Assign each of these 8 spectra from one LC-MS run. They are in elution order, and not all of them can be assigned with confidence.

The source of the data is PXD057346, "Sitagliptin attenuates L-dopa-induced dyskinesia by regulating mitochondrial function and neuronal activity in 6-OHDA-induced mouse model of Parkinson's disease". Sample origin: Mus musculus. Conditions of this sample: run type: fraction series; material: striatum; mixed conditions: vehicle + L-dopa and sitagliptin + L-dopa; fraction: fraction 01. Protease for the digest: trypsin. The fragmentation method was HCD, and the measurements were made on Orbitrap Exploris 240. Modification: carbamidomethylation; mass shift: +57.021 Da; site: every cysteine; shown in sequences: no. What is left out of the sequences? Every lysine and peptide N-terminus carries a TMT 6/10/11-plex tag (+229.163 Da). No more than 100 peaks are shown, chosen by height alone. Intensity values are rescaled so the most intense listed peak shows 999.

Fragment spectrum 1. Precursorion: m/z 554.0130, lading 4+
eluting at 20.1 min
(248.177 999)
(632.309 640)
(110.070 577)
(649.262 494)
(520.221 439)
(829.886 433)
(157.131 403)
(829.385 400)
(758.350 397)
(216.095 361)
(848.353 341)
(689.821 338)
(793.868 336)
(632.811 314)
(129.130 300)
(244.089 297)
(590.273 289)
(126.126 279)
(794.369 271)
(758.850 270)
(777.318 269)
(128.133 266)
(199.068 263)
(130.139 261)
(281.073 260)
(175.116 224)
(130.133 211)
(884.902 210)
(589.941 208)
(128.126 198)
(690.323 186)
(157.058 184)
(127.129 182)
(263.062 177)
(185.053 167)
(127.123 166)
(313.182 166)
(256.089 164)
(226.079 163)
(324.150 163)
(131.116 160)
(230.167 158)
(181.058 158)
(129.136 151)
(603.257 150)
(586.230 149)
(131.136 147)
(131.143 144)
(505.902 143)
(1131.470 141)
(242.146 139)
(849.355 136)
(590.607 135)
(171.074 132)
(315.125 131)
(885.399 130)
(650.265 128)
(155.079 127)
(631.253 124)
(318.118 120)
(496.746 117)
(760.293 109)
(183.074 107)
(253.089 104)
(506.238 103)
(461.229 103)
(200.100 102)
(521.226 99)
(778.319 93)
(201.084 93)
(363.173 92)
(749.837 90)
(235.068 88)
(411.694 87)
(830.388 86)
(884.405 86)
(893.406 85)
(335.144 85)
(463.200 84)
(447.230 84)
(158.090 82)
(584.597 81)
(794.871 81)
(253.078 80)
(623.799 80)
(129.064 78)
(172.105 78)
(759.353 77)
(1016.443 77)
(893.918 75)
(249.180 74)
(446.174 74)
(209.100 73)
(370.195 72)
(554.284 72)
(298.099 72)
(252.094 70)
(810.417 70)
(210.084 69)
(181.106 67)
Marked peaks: H immonium at 110.070, reporter ion at 126.126, reporter ion at 127.123, reporter ion at 127.129, reporter ion at 128.126, reporter ion at 128.133, reporter ion at 129.130, reporter ion at 129.136, reporter ion at 130.133, reporter ion at 130.139, reporter ion at 131.136, reporter ion at 131.143, y1-NH3 at 158.090, y1 at 175.116, intact tag at 230.167, AIQ internal at 313.182, QEG internal at 315.125, y2-NH3 at 318.118, y2 at 335.144, y3-NH3 at 446.174, y3 at 463.200, y4 at 520.221, y4+i at 521.226, y5-H2O at 631.253, y5 at 649.262, y5+i at 650.265, y6-NH3 at 760.293, y6 at 777.318, y6+i at 778.319, y7 at 848.353, y7+i at 849.355, y9-H2O at 1016.443, y10-H2O at 1131.470
Peptide matches:
1. NEAIQAAHDSVAQEGQCR 90%

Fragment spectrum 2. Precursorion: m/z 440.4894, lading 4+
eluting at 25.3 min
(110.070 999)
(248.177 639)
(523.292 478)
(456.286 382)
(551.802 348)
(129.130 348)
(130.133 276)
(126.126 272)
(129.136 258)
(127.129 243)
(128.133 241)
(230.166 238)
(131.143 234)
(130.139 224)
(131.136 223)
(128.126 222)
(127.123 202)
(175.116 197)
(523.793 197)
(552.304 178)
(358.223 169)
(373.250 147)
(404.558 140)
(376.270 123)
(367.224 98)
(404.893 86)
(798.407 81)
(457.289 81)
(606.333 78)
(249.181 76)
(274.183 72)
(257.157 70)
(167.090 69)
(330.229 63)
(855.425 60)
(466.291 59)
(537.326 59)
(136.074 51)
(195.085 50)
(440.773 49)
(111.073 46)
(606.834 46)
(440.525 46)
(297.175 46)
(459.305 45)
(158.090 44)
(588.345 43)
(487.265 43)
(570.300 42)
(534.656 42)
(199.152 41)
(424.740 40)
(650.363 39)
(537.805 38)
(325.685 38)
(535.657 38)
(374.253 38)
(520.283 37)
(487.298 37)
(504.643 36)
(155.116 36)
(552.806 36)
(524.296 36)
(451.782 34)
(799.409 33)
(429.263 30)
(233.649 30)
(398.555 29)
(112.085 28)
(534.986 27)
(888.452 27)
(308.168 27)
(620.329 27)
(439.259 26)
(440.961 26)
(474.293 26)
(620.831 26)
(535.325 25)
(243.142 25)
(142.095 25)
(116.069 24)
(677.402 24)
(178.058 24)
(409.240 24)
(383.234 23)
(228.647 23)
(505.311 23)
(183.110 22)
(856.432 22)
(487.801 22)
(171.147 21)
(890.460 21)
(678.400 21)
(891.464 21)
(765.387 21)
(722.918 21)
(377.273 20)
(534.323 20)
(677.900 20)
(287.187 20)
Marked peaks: no ion series assigned
Peptide matches: no confident match

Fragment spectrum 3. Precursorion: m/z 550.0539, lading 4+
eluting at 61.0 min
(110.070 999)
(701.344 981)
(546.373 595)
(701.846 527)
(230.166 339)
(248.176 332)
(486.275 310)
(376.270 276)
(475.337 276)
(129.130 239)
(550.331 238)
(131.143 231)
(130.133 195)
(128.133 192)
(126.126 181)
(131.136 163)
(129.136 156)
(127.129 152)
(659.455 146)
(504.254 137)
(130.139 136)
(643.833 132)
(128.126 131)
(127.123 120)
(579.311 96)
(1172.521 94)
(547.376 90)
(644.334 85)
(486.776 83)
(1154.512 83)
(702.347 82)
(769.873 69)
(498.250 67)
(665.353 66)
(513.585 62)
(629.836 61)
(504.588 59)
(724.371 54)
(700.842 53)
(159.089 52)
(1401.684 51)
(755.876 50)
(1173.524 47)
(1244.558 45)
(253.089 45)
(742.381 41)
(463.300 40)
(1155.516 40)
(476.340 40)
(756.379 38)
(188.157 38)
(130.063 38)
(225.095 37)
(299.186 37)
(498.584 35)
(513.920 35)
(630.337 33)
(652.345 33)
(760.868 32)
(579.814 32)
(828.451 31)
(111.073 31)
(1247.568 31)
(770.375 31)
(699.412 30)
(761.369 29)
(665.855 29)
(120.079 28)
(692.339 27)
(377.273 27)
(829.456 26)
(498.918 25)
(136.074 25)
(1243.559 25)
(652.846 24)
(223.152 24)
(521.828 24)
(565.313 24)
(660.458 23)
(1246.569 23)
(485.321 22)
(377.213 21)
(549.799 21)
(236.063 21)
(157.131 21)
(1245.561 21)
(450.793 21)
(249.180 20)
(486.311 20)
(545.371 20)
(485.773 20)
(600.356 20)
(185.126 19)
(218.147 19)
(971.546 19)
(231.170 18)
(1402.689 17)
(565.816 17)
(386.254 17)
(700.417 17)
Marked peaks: H immonium at 110.070, H immonium+i at 111.073, reporter ion at 126.126, reporter ion at 127.123, reporter ion at 127.129, reporter ion at 128.126, reporter ion at 128.133, reporter ion at 129.130, reporter ion at 129.136, reporter ion at 130.133, reporter ion at 130.139, reporter ion at 131.136, reporter ion at 131.143, intact tag at 230.166, intact tag+i at 231.170, y1 at 376.270, y1+i at 377.273, b11^3 at 513.585, b11^3+i at 513.920, y3 at 546.373, y3+i at 547.376, y4 at 659.455, y4+i at 660.458, b10-H2O^2 at 692.339, b10^2 at 701.344, b10^2+i at 701.846, b10^2+2i at 702.347, b11-H2O^2 at 760.868, b11-H2O^2+i at 761.369, b11^2 at 769.873, b11^2+i at 770.375, b10 at 1401.684, b10+i at 1402.689
Peptide matches:
1. CGPTNARVRCHLGLK 60%
2. something unlisted 40%

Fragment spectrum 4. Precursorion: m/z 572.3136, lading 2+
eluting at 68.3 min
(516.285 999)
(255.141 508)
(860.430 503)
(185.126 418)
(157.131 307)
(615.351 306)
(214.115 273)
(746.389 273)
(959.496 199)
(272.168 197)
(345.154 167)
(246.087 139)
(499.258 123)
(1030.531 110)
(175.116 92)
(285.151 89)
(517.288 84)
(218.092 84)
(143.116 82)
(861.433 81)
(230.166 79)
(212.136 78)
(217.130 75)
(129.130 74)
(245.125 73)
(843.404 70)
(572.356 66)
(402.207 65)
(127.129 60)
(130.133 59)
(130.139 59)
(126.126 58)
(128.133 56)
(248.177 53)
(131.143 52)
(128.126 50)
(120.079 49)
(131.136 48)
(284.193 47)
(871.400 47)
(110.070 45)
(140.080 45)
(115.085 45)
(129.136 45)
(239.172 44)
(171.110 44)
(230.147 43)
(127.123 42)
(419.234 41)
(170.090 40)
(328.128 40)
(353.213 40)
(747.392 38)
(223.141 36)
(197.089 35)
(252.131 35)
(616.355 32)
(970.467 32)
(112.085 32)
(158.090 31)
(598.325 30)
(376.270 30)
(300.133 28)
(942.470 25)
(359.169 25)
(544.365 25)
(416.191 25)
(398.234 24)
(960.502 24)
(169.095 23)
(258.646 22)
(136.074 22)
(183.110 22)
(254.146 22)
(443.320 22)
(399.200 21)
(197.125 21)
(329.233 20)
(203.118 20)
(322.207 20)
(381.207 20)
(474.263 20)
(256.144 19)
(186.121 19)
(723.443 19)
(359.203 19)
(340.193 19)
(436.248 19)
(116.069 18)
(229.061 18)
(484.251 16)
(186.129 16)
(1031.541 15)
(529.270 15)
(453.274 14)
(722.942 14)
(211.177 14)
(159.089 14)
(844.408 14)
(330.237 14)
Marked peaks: no ion series assigned
Peptide matches: unassigned

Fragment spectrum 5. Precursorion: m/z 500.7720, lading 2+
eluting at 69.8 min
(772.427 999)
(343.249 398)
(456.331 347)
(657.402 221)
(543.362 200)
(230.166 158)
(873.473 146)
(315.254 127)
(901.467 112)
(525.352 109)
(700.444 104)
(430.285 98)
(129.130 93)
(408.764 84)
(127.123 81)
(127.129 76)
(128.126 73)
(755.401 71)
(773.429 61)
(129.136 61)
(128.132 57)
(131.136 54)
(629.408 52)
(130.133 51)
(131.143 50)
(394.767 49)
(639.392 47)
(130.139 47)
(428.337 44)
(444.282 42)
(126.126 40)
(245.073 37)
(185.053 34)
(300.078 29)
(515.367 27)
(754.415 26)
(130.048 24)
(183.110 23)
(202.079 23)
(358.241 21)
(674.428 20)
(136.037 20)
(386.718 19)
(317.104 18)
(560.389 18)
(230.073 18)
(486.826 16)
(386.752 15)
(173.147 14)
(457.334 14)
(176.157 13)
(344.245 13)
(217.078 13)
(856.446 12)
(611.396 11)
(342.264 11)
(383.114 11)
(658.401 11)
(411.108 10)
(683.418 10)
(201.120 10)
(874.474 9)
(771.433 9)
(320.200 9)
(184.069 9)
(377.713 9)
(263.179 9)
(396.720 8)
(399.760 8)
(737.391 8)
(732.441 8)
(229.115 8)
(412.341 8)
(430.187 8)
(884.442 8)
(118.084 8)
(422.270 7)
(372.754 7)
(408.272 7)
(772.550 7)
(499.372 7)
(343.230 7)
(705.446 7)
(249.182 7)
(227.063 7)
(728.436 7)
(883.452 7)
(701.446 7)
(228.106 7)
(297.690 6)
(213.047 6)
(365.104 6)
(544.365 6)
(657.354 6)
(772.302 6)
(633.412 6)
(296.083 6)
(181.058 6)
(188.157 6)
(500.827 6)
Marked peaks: no ion series assigned
Peptide matches: unknown

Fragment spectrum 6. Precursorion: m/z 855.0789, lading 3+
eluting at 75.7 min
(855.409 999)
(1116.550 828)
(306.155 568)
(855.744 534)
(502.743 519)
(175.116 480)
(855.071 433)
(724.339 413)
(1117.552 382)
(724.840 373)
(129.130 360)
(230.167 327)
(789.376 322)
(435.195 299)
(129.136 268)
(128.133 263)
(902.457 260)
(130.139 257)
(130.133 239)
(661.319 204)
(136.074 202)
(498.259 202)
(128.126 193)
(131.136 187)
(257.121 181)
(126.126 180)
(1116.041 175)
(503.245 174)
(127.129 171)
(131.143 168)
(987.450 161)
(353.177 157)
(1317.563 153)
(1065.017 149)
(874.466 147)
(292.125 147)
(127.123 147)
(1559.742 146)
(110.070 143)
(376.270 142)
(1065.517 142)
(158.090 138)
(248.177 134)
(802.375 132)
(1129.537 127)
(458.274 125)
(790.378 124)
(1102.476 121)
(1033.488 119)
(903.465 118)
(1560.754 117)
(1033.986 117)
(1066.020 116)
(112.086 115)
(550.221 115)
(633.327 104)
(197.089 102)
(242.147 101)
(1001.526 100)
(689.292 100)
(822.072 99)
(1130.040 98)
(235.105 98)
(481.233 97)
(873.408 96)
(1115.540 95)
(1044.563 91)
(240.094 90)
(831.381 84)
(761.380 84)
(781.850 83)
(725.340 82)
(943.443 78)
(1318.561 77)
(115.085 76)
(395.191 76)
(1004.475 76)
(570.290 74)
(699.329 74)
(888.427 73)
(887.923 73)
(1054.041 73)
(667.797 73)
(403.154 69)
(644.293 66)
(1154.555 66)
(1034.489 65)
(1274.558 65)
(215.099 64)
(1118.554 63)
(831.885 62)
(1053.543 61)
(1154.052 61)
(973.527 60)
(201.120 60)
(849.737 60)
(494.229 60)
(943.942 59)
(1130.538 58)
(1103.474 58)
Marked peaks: no ion series assigned
Peptide matches: unassigned

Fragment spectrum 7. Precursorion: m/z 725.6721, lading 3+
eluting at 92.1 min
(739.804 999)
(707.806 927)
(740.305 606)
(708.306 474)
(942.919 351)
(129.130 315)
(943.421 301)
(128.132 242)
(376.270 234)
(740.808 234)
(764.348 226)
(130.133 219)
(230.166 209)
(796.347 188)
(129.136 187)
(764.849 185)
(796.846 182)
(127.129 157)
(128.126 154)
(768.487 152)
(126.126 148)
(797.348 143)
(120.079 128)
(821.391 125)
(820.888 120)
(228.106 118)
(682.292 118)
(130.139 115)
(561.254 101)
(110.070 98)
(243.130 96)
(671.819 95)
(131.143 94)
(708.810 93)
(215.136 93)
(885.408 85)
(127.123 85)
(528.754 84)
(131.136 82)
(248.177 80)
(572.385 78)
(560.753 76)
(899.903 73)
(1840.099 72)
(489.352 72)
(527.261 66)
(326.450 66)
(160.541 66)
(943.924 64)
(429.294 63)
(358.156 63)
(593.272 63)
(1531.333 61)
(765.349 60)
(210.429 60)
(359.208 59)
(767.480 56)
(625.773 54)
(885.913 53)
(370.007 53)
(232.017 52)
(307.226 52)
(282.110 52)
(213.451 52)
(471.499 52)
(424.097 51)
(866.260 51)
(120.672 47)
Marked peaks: no ion series assigned
Peptide matches: no reliable match

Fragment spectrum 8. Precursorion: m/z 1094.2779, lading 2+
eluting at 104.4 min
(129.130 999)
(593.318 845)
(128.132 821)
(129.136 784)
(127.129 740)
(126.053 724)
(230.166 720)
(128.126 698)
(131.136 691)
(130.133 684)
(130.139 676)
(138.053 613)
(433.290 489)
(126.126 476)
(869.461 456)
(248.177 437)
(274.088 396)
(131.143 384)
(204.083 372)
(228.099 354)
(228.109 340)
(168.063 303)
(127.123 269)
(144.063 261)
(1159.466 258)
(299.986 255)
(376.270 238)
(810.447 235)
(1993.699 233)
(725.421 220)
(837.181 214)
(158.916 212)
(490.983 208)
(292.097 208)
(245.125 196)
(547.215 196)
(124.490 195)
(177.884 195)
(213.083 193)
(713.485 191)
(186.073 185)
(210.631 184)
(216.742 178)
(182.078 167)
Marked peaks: no ion series assigned
Peptide matches: none found